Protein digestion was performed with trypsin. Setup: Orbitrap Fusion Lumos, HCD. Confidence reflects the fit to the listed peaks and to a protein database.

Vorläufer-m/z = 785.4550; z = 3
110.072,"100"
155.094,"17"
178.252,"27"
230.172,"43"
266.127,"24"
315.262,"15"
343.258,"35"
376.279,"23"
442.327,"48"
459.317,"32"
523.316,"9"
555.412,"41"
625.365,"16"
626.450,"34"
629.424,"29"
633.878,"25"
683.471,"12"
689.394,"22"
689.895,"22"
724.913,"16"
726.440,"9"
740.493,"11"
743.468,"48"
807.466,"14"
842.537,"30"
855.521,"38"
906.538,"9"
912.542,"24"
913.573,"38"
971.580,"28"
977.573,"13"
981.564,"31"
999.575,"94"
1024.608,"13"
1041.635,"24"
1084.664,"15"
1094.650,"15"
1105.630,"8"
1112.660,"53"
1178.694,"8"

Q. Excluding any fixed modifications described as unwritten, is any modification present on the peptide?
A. Modified: yes (a TMT 6/10/11-plex tag on the N-terminus, oxidation on M18 and a TMT 6/10/11-plex tag on K19).

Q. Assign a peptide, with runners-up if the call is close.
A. (tmt)-LVIAGGDGSIHQAVNGLM(ox)K(tmt)
Posterior probability: 99%

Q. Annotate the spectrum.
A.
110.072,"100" imm. H
155.094,"17" ?
178.252,"27" ?
230.172,"43" tag ion
266.127,"24" int. HQ
315.262,"15" a1
343.258,"35" b1
376.279,"23" y1
442.327,"48" b2
459.317,"32" y2-64
523.316,"9" y2
555.412,"41" b3
625.365,"16" b11^2
626.450,"34" b4
629.424,"29" y4-64
633.878,"25" ?
683.471,"12" b5
689.394,"22" b12^2
689.895,"22" b12^2 M+1
724.913,"16" b13^2
726.440,"9" ?
740.493,"11" b6
743.468,"48" y5-64
807.466,"14" y5
842.537,"30" y6-64
855.521,"38" b7
906.538,"9" y6
912.542,"24" b8
913.573,"38" y7-64
971.580,"28" a9
977.573,"13" y7
981.564,"31" b9-18
999.575,"94" b9
1024.608,"13" ?
1041.635,"24" y8-64
1084.664,"15" a10
1094.650,"15" b10-18
1105.630,"8" y8
1112.660,"53" b10
1178.694,"8" y9-64

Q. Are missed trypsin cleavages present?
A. The peptide contains none.

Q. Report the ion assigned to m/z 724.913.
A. The peak at m/z 724.913 comes from b13^2, that is, the first 13 residues (LVIAGGDGSIHQA), charge 2+.

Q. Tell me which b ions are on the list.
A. b1, b2, b3, b4, b5, b6, b7, b8, b9, b10, b11, b12 and b13.

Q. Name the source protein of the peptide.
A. Diacylglycerol kinase catalytic region (Dhaf_2392, B8FTI7), residues 61 to 79.